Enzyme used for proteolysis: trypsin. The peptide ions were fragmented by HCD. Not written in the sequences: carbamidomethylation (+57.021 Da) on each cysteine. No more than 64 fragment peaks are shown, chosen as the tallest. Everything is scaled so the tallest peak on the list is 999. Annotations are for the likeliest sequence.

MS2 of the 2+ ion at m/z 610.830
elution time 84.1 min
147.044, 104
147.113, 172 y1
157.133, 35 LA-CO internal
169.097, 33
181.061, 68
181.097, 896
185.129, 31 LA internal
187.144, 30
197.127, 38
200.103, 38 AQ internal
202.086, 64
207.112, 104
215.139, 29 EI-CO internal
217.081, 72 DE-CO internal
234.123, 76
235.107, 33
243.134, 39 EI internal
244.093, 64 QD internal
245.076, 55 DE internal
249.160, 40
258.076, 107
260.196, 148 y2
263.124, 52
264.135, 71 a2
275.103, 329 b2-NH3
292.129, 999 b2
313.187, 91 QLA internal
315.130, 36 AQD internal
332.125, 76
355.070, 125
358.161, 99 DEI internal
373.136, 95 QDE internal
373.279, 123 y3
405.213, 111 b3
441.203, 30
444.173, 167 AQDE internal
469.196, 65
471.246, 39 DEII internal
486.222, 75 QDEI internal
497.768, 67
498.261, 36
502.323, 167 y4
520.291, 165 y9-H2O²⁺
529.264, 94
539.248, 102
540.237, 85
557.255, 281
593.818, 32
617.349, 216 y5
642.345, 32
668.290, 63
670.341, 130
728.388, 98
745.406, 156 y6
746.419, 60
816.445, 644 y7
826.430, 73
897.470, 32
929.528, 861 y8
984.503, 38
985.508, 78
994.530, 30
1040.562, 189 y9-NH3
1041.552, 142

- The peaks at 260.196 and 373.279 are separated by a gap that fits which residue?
  Gap: 113.083 | Match: leucine or isoleucine (L/I) | Residue mass: 113.084

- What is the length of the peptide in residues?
  It has 10 residues.

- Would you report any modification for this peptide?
  No reportable modification.

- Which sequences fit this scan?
  YQLAQDEIIK
Certainty: 99%

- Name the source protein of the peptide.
  FHA domain-containing protein (AZI87_09070, A0A162GZZ0, Bdellovibrio bacteriovorus), residues 395 to 404 (not unique: other genes encoding it, 1).

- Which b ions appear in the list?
  b2 and b3.

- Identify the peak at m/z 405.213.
  Identity of m/z 405.213: b3 - the first 3 residues (YQL), charge 1+.

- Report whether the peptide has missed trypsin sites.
  The peptide contains none.